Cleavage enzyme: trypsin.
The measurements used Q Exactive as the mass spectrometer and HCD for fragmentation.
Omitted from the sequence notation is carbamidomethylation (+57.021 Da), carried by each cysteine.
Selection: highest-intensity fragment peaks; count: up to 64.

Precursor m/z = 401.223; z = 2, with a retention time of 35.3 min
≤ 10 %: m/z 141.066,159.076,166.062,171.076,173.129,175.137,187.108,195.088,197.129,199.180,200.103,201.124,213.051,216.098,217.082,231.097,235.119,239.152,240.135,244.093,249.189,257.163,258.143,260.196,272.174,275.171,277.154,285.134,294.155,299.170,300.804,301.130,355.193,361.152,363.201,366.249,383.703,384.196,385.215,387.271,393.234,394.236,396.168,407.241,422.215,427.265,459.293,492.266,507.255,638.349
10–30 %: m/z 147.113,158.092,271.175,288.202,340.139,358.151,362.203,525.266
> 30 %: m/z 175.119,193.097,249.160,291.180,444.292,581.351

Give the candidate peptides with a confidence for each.
GYHGVLR, probability 99%

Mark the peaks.
175.119 is y1, 288.202 is y2, 387.271 is y3, 444.292 is y4, 581.351 is y5, 291.180 is y5++, 358.151 is b3, 158.092 is y1-NH3, 271.175 is y2-NH3, 427.265 is y4-NH3, 340.139 is b3-H2O, 193.097 is a2, 195.088 is internal HG, 294.155 is internal HGV, 301.130 is internal YH, 407.241 is internal HGVL

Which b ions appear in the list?
b3.

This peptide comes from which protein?
Alpha-tocopherol transfer protein (Ttpa, P41034), residues 99 to 105.

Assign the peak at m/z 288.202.
The peak at m/z 288.202 is assigned to y2, which represents the last 2 residues (LR), charge 1+.

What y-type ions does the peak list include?
y1, y2, y3, y4 and y5.